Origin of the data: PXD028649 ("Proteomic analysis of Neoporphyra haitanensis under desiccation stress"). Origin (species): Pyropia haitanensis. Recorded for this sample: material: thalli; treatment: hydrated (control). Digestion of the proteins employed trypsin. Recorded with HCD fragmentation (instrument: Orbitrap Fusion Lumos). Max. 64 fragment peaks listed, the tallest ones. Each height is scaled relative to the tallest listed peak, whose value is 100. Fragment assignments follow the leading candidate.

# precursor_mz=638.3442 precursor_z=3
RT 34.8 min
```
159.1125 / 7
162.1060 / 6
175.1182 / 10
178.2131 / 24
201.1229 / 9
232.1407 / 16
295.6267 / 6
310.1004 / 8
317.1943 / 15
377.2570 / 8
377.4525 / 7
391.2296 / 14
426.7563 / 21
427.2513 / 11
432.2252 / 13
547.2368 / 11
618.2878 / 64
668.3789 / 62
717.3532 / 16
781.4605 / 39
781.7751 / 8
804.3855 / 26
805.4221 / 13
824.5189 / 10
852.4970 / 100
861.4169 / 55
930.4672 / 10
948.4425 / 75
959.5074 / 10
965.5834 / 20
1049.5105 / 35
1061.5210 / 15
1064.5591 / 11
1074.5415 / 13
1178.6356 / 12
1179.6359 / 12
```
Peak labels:
- y_1 +R, 175.1182
- y_3 +AA, 317.1943
- y_4 +D, 432.2252
- y_5 +D, 547.2368
- y_6 +A, 618.2878
- y_7 +V, 717.3532
- y_8 +S, 804.3855
- y_9 +G, 861.4169
- y_10 +S, 948.4425
- y_11 +L, 1061.5210
- b_6, 668.3789
- b_7 +I, 781.4605
- b_7++, 391.2296
- b_8 +A, 852.4970
- b_8++, 426.7563
- b_9 +L, 965.5834
- b_12-H2O, 1178.6356
- b_12-NH3, 1179.6359
- internal-LS, 201.1229
Plausible peptides:
* LRPSVDIALSGSVADDAAR [almost certain]
PTMs: none | Chemical formula: C80H137N25O29 | Precursor error: +4.9 ppm | Bonds covered: 12 of 18 | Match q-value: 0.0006 | Protein match: Uncharacterized protein (I4F81_011579, A0ACC3CH62) | Position in protein: 544-562 | Order not shown by the fragments: L1-D6